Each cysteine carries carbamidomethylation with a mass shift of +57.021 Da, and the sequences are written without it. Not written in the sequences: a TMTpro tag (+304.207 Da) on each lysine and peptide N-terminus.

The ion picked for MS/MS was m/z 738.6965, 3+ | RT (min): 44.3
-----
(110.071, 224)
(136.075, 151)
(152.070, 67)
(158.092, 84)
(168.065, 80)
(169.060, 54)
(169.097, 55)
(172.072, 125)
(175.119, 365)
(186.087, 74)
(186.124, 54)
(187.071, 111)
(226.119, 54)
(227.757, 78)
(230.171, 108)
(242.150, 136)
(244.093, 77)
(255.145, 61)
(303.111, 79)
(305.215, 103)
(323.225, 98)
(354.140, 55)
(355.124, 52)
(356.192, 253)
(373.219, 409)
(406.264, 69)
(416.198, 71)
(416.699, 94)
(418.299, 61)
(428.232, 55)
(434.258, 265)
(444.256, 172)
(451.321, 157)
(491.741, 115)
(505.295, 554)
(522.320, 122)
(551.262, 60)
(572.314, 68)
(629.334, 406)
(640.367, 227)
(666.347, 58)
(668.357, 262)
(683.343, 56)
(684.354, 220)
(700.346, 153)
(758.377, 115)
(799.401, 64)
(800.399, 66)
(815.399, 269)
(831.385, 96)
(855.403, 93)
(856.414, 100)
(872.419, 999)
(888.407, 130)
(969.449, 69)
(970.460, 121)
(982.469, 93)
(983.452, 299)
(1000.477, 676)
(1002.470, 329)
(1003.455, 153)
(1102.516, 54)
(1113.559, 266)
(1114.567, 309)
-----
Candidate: EAYM(+31.99)GNVLQGGEGQAPTR
Probability: 0.85
Not ruled out: anything else - 0.15
Modifications: dioxidation on M4
Monoisotopic mass: 2213.0707 Da
Precursor mass error: -1.4 ppm
Share of listed intensity explained: 71%
Bond coverage: 15 of 17
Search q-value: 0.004
Stretches of unproven order: N6-V7, P16-T17
Ion assignments:
* 136.075 = Y immonium
* 158.092 = y1-NH3
* 169.060 = int. GE-H2O
* 169.097 = int. AP
* 172.072 = int. GN
* 175.119 = y1
* 186.087 = int. QG
* 187.071 = int. GE
* 242.150 = int. LQ
* 244.093 = int. GGE
* 305.215 = intact tag
* 356.192 = y3-NH3
* 373.219 = y3
* 406.264 = a1
* 434.258 = b1
* 444.256 = y4
* 491.741 = y10-H2O++
* 505.295 = b2
* 572.314 = y5
* 629.334 = y6
* 640.367 = a3
* 668.357 = b3
* 683.343 = y14-H2O++
* 758.377 = y7
* 815.399 = y8
* 831.385 = b4
* 855.403 = y16++
* 872.419 = y9
* 888.407 = b5
* 982.469 = y10-H2O
* 983.452 = y10-NH3
* 1000.477 = y10
* 1113.559 = y11
* 1114.567 = y11 isotope

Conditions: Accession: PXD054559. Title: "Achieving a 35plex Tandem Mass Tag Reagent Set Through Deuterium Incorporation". Organism of origin: Homo sapiens. Experimental condition: material: cells. Cleaved with trypsin. The fragmentation method was HCD.